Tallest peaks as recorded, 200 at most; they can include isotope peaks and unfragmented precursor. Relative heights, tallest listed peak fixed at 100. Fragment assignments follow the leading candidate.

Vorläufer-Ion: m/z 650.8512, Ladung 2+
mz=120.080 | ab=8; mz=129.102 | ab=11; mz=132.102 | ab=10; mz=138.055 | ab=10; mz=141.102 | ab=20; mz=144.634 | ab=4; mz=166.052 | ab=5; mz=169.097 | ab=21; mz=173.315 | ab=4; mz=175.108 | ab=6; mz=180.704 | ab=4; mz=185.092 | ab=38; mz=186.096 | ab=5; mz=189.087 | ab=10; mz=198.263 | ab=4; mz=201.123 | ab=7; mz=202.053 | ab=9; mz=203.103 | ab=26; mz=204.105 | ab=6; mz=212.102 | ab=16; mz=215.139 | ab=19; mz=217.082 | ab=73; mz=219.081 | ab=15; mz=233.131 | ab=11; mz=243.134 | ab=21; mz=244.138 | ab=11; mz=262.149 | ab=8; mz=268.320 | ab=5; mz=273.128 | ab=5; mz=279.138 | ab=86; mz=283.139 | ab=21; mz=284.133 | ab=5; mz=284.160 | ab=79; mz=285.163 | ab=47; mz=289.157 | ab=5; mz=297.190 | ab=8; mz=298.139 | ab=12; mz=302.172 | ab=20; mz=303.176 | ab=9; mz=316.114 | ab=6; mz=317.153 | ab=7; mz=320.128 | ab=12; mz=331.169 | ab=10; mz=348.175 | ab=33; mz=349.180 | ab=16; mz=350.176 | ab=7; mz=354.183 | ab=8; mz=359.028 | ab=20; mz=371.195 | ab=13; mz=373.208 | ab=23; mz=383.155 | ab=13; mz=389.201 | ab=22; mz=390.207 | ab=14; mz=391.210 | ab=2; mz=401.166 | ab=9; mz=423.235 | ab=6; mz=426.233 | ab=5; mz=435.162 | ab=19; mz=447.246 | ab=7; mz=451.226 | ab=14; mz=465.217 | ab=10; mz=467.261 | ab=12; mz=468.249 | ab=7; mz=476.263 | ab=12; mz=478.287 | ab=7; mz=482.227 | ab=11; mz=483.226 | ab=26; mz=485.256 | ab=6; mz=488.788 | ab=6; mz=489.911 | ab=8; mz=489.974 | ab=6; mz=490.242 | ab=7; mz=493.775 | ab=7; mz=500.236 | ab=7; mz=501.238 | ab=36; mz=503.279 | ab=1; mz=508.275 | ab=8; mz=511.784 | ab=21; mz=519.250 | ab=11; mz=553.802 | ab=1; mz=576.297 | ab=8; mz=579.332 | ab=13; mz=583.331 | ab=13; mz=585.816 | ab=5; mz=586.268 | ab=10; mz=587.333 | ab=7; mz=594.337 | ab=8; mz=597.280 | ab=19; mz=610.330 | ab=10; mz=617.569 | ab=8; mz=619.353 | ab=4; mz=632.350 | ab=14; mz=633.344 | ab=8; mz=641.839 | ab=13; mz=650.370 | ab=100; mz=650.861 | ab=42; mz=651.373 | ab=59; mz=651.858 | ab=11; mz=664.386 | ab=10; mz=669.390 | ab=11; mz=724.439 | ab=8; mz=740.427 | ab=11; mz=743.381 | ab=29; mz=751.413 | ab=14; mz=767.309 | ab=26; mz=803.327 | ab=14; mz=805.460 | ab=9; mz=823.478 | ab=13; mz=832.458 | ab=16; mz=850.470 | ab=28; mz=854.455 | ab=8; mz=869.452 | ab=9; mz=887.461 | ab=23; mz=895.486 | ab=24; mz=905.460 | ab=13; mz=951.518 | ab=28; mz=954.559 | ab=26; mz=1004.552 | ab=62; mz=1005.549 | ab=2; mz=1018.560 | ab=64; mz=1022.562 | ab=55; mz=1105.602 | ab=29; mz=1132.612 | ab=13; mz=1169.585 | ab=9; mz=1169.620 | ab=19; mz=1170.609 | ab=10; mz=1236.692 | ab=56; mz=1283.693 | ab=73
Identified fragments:
  132.102 y1
  141.102 a2
  169.097 b2
  215.139 y2-CH4SO
  279.138 y2
  283.139 b3
  284.160 internal TVT-H2O
  297.190 internal PAK
  302.172 internal TVT
  303.176 internal TVT iso1
  320.128 internal TAM[+15.9949]
  350.176 y3
  373.208 internal ATVT
  423.235 a5
  451.226 b5
  467.261 b10-H2O 2+
  476.263 b10 2+
  503.279 b11-NH3 2+
  511.784 b11 2+
  576.297 b12-H2O 2+
  579.332 b6
  632.350 b7-H2O
  633.344 b7-NH3
  641.839 p-H2O 2+
  751.413 b8
  832.458 b9-H2O
  850.470 b9
  951.518 b10
  954.559 y10-CH4SO
  1004.552 b11-H2O
  1005.549 b11-H2O iso1
  1018.560 y10
  1022.562 b11
  1105.602 b12-CH4SO
  1132.612 y11
  1169.585 b12
Call: APNPAKATVTAM[+15.9949]I (99%)
Modifications: oxidation on M12; Formula: C56H97N15O18S; Intensity explained: 36%; Bond coverage: 9 of 12; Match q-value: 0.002; Organism: Homo sapiens; Neutral mass: 1299.688 Da; Order not fixed by the main ion series: A1-P2, P4-A5, A7-T8

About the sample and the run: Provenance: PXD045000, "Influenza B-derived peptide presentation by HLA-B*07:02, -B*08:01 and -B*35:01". Taxon: Homo sapiens. Experimental condition: strain: C1R.B*07:02; material: B-lymphoblastoid cells; genotype: transfected with HLA-B*07:02; treatment: uninfected; extract: HLA class I peptides immunopurified with W6/32 antibody; fraction: pool 9. Digestion protocol: none (no protease). The measurements were made on Q Exactive.